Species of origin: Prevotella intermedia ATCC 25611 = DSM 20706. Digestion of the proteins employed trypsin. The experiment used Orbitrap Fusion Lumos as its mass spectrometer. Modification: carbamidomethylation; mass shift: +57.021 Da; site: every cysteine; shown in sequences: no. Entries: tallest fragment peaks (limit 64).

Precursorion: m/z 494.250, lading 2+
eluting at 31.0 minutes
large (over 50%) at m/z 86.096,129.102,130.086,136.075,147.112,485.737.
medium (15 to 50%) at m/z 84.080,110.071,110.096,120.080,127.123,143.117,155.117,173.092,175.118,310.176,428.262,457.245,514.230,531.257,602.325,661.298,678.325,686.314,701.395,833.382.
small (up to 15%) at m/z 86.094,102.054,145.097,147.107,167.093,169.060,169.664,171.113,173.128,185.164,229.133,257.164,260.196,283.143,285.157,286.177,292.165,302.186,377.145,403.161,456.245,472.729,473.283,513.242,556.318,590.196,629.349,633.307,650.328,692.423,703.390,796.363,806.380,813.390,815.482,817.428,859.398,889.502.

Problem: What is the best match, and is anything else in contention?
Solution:
#1 (+26)-KFGGDFYK 90%

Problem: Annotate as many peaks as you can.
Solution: 147.112 -> y1 +K | 310.176 -> y2 +Y | 457.245 -> y3 +F | 686.314 -> y6 +GGD | 833.382 -> y7 +F | 155.117 -> b1 +(+26)-K | 302.186 -> b2 +F | 531.257 -> b5 +GGD | 678.325 -> b6 +F | 129.102 -> y1-H2O | 130.086 -> y1-NH3 | 292.165 -> y2-H2O | 285.157 -> b2-NH3 | 513.242 -> b5-H2O | 514.230 -> b5-NH3 | 661.298 -> b6-NH3 | 127.123 -> a1 | 650.328 -> a6 | 485.737 -> precursor-NH3(2+) | 377.145 -> FGGD internal | 84.080 -> immonium K-NH3 | 120.080 -> immonium F | 136.075 -> immonium Y

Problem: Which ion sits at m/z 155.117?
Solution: That peak, m/z 155.117, is b1: the first residue (K), charge 1+.

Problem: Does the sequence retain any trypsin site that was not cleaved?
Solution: missed=1; after K1.

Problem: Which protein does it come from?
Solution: Dipeptidyl-peptidase (CTM59_08010, A0A2M8TJI1), residues 472 to 479; the same sequence is also encoded elsewhere (other genes: 14).